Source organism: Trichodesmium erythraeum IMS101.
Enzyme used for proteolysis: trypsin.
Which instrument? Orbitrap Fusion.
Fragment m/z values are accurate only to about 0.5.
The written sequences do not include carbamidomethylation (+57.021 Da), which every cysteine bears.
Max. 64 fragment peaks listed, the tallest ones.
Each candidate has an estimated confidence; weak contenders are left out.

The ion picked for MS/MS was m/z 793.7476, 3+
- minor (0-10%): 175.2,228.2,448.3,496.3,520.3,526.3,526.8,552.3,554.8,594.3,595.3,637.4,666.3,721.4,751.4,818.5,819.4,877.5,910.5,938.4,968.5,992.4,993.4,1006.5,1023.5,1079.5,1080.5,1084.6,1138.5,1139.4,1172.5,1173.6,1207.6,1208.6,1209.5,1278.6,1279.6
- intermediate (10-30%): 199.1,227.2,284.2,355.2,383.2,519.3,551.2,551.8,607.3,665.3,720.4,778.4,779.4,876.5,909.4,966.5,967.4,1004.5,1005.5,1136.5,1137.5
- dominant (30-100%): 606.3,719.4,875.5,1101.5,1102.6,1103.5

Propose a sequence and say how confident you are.
AGTNIHALMGIGAAPEGVISAAAMR - almost certain, 99%

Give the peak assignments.
175.2 y1 | 448.3 y4 | 519.3 y5 | 606.3 y6 | 719.4 y7 | 818.5 y8 | 875.5 y9 | 1004.5 y10 | 1101.5 y11 | 551.8 y11++ | 1172.5 y12 | 594.3 b6 | 665.3 b7 | 778.4 b8 | 909.4 b9 | 1079.5 b11 | 1136.5 b12 | 1207.6 b13 | 1278.6 b14 | 1084.6 y11-NH3 | 637.4 a7 | 966.5 b10 or b21++ | 520.3 y5 isotope | 607.3 y6 isotope | 666.3 b7 isotope | 720.4 y7 isotope | 779.4 b8 isotope | 819.4 y8 isotope | 876.5 y9 isotope | 910.5 b9 isotope | 1005.5 y10 isotope | 1102.6 y11 isotope | 1137.5 b12 isotope | 1173.6 y12 isotope

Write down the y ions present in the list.
y1, y4, y5, y6, y7, y8, y9, y10, y11 and y12.

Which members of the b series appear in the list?
b6, b7, b8, b9, b11, b12, b13 and b14.

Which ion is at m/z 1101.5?
At m/z 1101.5 the ion is y11, which denotes the last 11 residues (PEGVISAAAMR), charge 1+.